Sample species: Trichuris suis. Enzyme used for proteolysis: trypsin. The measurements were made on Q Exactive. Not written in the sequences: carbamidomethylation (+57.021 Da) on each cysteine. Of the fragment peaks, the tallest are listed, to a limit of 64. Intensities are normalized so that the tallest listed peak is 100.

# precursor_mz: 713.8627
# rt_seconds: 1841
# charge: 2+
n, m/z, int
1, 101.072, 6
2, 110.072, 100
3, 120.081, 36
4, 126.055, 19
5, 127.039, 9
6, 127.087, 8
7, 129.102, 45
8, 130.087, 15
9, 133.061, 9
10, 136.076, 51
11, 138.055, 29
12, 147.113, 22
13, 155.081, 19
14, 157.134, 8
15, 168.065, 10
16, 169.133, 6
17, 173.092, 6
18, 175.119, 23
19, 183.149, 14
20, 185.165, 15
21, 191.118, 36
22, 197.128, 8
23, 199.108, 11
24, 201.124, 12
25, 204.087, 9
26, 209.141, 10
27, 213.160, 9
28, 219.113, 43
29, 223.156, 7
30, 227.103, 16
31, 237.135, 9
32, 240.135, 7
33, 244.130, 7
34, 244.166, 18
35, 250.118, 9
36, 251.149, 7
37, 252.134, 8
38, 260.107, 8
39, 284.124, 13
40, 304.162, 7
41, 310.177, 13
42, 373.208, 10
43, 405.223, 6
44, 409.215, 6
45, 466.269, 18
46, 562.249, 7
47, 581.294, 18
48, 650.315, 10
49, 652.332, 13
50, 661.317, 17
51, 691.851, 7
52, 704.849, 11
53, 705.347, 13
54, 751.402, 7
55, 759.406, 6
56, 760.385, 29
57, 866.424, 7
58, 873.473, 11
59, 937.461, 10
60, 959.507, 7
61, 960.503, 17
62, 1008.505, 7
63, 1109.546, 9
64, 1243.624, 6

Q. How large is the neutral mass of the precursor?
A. A neutral mass of 1425.711 Da follows from (m/z − 1.00728) × 2.

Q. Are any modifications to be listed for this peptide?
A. Yes, it has deamidation on N10.

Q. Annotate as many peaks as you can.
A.
| m/z | ion |
|---|---|
| 147.113 | y1 |
| 310.177 | y2 |
| 466.269 | y4 |
| 581.294 | y5 |
| 652.332 | y6 |
| 751.402 | y7 |
| 866.424 | y8 |
| 937.461 | y9 |
| 1008.505 | y10 |
| 1109.546 | y11 |
| 219.113 | b2 |
| 129.102 | y1-18 |
| 130.087 | y1-17 |
| 191.118 | a2 |
| 704.849 | precursor-18^2 |
| 705.347 | precursor-17^2 |
| 244.130 | int TAA |
| 120.081 | imm F |
| 136.076 | imm Y |

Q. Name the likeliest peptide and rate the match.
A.
- AFVTAADVAN(deam)GVYK - firm, 99%

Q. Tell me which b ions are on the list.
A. b2.

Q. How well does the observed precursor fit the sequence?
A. Computed m/z 713.8643, giving -2.2 ppm error.

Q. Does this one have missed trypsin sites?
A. None were missed.